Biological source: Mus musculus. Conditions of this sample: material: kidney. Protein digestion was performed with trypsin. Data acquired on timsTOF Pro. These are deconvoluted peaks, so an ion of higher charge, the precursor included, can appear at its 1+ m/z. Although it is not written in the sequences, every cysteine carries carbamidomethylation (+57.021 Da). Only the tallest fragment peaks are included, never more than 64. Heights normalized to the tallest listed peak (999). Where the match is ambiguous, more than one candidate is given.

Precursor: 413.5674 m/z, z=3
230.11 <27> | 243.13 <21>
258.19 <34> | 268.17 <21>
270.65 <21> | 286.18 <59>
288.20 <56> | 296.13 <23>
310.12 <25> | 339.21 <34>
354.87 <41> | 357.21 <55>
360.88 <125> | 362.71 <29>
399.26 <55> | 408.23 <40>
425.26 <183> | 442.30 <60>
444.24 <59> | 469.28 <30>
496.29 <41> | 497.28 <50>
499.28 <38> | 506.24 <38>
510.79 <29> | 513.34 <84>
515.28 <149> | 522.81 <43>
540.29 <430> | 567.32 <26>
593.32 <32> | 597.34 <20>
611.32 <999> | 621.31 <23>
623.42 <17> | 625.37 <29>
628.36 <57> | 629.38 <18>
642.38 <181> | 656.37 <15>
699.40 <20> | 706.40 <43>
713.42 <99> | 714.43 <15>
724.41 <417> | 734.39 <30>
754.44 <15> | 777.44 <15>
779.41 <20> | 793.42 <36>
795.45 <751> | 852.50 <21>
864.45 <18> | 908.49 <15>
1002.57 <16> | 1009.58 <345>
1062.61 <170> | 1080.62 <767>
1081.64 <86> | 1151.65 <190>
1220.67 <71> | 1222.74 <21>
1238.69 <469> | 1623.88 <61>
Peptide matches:
1) SAAK[+86.0368]AIADHIR | 90%
Molecular formula: C53H91N17O17 | Theoretical neutral mass: 1237.6779 Da | Precursor error: +2.0 ppm | Bonds covered: 9 of 10 | Protein: Malate dehydrogenase, cytoplasmic (Mdh1, P14152) | Protein positions: 245-255 | Observed mass: 1237.680 Da | Residues whose order the peaks leave open: I10-R11
Fragment ions: b(3) (230.11), y(4)^2 (270.65), y(2) (288.20), internal-AAK[+86.0368] (357.21), y(9)^3 (360.88), y(6)^2 (362.71), internal-K[+86.0368]AI (399.26), y(3) (425.26), b(4) (444.24), y(8)-H2O^2 (496.29), b(5) (515.28), y(4) (540.29), y(10)-H2O^2 (567.32), y(5)-H2O (593.32), y(5) (611.32), b(6) (628.36), b(7) (699.40), y(6)-H2O (706.40), y(6) (724.41), y(7)-H2O (777.44), y(7) (795.45), y(8) (1009.58), y(9)-H2O (1062.61), y(9) (1080.62), y(10) (1151.65), precursor (1238.69)